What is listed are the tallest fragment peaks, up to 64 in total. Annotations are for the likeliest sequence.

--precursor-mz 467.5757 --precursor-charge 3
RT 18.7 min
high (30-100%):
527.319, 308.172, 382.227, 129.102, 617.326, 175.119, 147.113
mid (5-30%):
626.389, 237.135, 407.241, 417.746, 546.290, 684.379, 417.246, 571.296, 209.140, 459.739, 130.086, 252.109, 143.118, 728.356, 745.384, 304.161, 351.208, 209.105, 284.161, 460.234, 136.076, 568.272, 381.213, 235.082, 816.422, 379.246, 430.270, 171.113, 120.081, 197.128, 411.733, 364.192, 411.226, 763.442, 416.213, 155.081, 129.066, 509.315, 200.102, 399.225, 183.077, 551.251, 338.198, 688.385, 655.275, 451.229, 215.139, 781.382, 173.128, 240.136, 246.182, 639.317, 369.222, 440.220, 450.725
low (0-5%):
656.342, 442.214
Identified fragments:
y1 175.119
y2 304.161
y3 417.246
y4 546.290
y5 617.326
y6 745.384
y7 816.422
b6 656.342
y6-NH3 728.356
y6-H2O^2+ 364.192
b2-NH3 240.136
b2-H2O^2+ 120.081
b5-NH3 568.272
Proposed peptide: QKEAQAQAELER, probability 99%
Molecular formula: C57H97N19O22
Precursor error: -0.2 ppm
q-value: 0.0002
Organism: Dicentrarchus labrax
Observed mass: 1399.705 Da
Order taken from the database: Q1-Q5

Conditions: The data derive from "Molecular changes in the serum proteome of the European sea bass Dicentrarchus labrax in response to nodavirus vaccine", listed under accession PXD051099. Origin (species): Dicentrarchus labrax. Sample details: material: blood serum. The digest was prepared with trypsin. Source instrument: Orbitrap Exploris 480.